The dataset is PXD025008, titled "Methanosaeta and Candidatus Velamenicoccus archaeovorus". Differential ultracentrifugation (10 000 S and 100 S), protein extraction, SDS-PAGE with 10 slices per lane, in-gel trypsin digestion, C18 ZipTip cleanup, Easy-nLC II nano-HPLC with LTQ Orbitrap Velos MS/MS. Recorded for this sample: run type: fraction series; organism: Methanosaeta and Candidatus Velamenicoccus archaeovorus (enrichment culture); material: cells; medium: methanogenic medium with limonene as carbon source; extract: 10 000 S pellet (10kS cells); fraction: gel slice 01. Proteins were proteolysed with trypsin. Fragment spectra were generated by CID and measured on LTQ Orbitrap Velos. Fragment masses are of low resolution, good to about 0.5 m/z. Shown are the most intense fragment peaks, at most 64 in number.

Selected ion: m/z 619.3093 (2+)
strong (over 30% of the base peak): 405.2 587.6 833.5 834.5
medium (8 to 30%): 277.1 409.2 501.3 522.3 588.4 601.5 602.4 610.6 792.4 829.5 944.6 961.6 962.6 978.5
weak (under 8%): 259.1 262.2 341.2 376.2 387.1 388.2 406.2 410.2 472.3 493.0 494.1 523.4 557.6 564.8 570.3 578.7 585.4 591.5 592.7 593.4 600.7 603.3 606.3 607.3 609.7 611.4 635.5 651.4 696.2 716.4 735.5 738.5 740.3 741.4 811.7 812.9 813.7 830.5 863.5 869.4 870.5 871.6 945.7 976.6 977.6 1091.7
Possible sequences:
1) M(ox)EQPTLLFDK | confident
Mods: oxidation on M1; Calculated monoisotopic mass: 1236.6060 Da; Precursor error: -1.6 ppm; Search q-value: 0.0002; Neutral mass: 1236.604 Da
Peak annotations:
- b2-18, 259.1
- y2, 262.2
- b2, 277.1
- b3-18, 387.1
- b3-17, 388.2
- b3, 405.2
- b3 13C, 406.2
- y3, 409.2
- y3 13C, 410.2
- y4, 522.3
- y4 13C, 523.4
- prec-18^2+, 610.6
- y5, 635.5
- b6, 716.4
- b7, 829.5
- b7 13C, 830.5
- y7, 833.5
- y7 13C, 834.5
- y8-17, 944.6
- y8-17 13C, 945.7
- y8, 961.6
- y8 13C, 962.6
- b8, 976.6
- b8 13C, 977.6
- b9, 1091.7